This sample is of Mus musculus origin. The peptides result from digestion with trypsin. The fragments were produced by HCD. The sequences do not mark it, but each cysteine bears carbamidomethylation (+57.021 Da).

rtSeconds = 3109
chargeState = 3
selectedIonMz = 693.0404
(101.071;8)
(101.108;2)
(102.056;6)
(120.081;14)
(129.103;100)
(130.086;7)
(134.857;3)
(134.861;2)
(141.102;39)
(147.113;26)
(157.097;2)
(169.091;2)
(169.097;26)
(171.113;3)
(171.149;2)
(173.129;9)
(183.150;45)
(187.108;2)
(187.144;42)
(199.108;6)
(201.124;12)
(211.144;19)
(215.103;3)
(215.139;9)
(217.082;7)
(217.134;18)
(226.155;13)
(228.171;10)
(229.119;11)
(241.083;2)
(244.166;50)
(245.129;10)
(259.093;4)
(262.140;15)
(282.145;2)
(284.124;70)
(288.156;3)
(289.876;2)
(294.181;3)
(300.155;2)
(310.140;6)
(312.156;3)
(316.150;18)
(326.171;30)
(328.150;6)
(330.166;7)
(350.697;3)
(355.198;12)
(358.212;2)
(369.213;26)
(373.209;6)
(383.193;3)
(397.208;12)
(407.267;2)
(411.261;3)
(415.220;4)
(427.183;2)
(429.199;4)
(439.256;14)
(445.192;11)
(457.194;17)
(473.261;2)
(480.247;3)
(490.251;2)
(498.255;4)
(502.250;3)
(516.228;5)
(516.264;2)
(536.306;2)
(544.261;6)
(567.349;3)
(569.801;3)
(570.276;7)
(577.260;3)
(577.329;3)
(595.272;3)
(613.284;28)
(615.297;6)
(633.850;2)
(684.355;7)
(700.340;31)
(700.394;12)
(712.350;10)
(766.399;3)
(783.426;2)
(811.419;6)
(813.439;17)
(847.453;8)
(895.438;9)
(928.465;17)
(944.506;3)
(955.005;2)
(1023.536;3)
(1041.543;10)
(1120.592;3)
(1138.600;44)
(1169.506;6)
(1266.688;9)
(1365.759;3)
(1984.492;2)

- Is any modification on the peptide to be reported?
  None to report.

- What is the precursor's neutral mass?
  Subtract 1.00728 from the m/z and multiply the result by 3: 2076.099 Da.

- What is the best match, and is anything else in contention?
  PADITDVVKPIDLPTEEPK 0.99

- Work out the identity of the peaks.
  imm K 101.108, imm E 102.056, y1-H2O 129.103, y1-NH3 130.086, a2 141.102, y1 147.113, b2 169.097, int. PT-CO 171.113, int. PI-CO 183.150, y3(2+) 187.108, int. IT-CO 187.144, int. PT 199.108, int. DI-CO 201.124, int. PI 211.144, int. DV 215.103, int. IT 215.139, int. TD 217.082, y2-H2O 226.155, int. VK 228.171, int. DI 229.119, int. EE-H2O 241.083, y2 244.166, int. EE 259.093, b3 284.124, int. ADI 300.155, int. PTE-H2O 310.140, int. DIT-H2O 312.156, int. TDV 316.150, int. PID 326.171, int. PTE 328.150, int. DIT 330.166, y3-H2O 355.198, a4 369.213, y3 373.209, b4 397.208, int. TDVV 415.220, int. PIDL 439.256, int. DITD 445.192, int. PTEE 457.194, b5-H2O 480.247, b5 498.255, y4 502.250, int. PIDLP 536.306, y10(2+) 569.801, b6-H2O 595.272, b6 613.284, y11(2+) 633.850, a7 684.355, b7 712.350, a8 783.426, b8 811.419, y7 813.439, y8 928.465, y17(2+) 955.005, y9-H2O 1023.536, y9 1041.543, y10-H2O 1120.592, y10 1138.600, y11 1266.688, y12 1365.759

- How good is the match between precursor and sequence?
  The error is +0.2 ppm relative to the theoretical m/z of 693.0403.

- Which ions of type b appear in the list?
  b2, b3, b4, b5, b6, b7 and b8.

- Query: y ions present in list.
  y1, y2, y3, y4, y7, y8, y9, y10, y11, y12 and y17.

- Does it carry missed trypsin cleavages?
  No site was missed.